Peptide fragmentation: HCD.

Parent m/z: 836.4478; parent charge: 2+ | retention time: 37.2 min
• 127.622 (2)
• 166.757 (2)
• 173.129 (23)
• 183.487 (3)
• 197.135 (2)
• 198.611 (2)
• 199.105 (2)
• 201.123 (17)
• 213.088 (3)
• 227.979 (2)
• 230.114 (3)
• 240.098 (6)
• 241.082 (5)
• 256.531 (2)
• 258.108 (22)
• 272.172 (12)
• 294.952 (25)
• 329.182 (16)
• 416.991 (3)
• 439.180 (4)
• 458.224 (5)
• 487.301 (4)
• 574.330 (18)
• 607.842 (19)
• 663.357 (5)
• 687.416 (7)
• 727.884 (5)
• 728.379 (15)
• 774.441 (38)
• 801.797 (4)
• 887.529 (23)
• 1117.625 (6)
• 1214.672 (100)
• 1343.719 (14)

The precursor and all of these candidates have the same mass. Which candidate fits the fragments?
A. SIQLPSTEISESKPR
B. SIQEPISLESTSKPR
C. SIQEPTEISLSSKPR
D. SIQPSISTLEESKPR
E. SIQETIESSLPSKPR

It is C, SIQEPTEISLSSKPR. b and y ions that find a matching peak: 5 for A, 9 for B, 13 for C, 5 for D and 8 for E.

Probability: 0.99
Interpreted peaks: 173.13 -> a2; 201.12 -> b2; 230.11 -> internal QE-CO; 240.10 -> internal QE-H2O; 258.11 -> internal QE; 272.17 -> y2; 329.18 -> b3; 458.22 -> b4; 487.30 -> y4; 574.33 -> y5; 607.84 -> y11++; 663.36 -> y12-H2O++; 687.42 -> y6; 727.88 -> y13-NH3++; 774.44 -> y7; 887.53 -> y8; 1117.63 -> y10; 1214.67 -> y11; 1343.72 -> y12